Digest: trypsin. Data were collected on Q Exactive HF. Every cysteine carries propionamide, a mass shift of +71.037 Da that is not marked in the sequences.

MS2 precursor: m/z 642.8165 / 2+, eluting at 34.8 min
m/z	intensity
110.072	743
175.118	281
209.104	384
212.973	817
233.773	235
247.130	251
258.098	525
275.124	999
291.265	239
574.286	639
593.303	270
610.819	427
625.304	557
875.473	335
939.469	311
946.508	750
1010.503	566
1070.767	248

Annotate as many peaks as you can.
y1 +R = 175.118, y5 = 625.304, y8 +TNV = 939.469, y9 +A = 1010.503, y10 2+ +H = 574.286, b2 +HH = 275.124, y8-CH4SO = 875.473, y9-CH4SO = 946.508, a2 = 247.130, prec-CH4SO 2+ = 610.819, internal HA = 209.104, imm(H) = 110.072

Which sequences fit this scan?
HHATNVGVM[Oxidation]FR
Reliability: confident

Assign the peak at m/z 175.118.
The signal at m/z 175.118 is annotated y1: the last residue (R), charge 1+.

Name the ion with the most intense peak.
The ion b2 accounts for m/z 275.124: the first 2 residues (HH), charge 1+.

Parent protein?
Fumarylacetoacetase (FAH, A5PKH3), residues 132 to 142 (not unique: other genes encoding it, 1).

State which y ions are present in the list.
y1, y5, y8, y9 and y10.